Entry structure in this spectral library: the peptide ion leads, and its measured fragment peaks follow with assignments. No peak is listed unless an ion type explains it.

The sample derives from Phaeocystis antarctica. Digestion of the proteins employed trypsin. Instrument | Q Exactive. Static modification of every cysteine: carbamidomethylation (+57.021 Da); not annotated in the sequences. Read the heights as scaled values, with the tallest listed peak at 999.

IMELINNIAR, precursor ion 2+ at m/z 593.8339
> 86.10|999 imm(L/I)
> 217.14|451 a2
> 942.53|281 y8
> 175.12|183 y1
> 813.49|176 y7
> 700.41|175 y6
> 245.13|163 b2
> 587.32|144 y5
> 374.17|134 b3
> 185.13|120 IA internal
> 157.13|117 IA-CO internal
> 200.14|111 IN-CO internal
> 261.09|104 ME internal
> 104.05|82 imm(M)
> 215.14|66 EL-CO internal
> 84.04|60 imm(E-H2O)
> 243.13|57 EL internal
> 228.13|55 IN internal
> 1073.56|54 y9
> 199.18|53 LI-CO internal
> 102.06|50 imm(E)
> 246.16|43 y2
> 227.17|29 LI internal
> 473.28|28 y4
> 87.06|25 imm(N)
> 233.09|24 ME-CO internal
> 229.09|23 NN internal
Confidence in the match: 99%

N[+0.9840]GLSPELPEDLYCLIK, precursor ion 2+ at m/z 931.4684
> 1150.58|999 y9
> 227.10|574 PE internal
> 1489.76|329 y12
> 340.19|295 PEL internal
> 314.13|200 SPE internal
> 1263.66|170 y10
> 199.11|145 PE-CO internal
> 373.17|139 b4
> 258.14|126 a3
> 355.16|124 b4-H2O
> 533.31|123 y4
> 286.14|120 b3
> 455.21|114 LPED internal
> 345.18|111 a4
> 809.46|108 y6
> 342.13|104 PED internal
> 696.37|93 y5
> 427.22|90 LSPE internal
> 575.79|82 y9++
> 745.38|76 y12++
> 185.09|74 SP internal
> 201.12|69 LS internal
> 924.48|66 y7
> 437.18|63 LYC internal
> 1392.70|63 y11
> 599.27|62 b6
> 618.27|61 PEDLY internal
> 712.35|59 b7
> 260.20|50 y2
> 1053.52|49 y8
> 632.33|49 y10++
> 581.25|46 b6-H2O
> 147.11|45 y1
> 694.34|45 b7-H2O
> 136.08|37 imm(Y)
> 296.12|36 SPE-H2O internal
> 157.10|33 SP-CO internal
> 550.27|32 LYCL internal
> 129.10|31 y1-H2O
> 1576.80|30 y13
> 173.06|30 b2
> 145.06|29 a2
> 684.35|29 a7
> 681.30|29 PELPED internal
> 373.28|28 y3
> 274.12|27 CL internal
Confidence in the match: 99%